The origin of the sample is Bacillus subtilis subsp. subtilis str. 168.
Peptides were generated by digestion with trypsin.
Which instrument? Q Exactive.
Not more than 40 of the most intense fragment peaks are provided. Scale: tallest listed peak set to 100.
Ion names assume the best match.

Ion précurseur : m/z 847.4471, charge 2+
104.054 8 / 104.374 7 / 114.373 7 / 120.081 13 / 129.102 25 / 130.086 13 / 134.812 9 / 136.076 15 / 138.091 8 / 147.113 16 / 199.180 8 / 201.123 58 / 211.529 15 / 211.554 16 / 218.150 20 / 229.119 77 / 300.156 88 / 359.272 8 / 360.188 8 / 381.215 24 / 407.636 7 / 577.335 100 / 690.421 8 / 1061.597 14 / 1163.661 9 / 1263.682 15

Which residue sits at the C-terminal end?
K, lysine.

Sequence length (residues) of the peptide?
Residues: 16.

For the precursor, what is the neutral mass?
Take the m/z, subtract 1.00728, multiply what remains by 2, and you get 1692.880 Da.

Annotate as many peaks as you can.
577.34	y5
300.16	b3
229.12	b2
201.12	a2
129.10	y1-H2O
381.22	y3
218.15	y2
147.11	y1
136.08	immonium Y
1061.60	y10
130.09	y1-NH3
104.05	immonium M
690.42	y6

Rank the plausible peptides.
DIAMTTNGSLLPVYAK
Confidence in the match: confident

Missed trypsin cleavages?
No site was missed.

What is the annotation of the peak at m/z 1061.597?
The peak at m/z 1061.597 is the ion y10, which here means the last 10 residues (NGSLLPVYAK), charge 1+.

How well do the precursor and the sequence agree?
Calc. m/z 847.4451, error +2.4 ppm.

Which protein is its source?
GTP 3',8-cyclase (moaA, P39757), residues 102 to 117.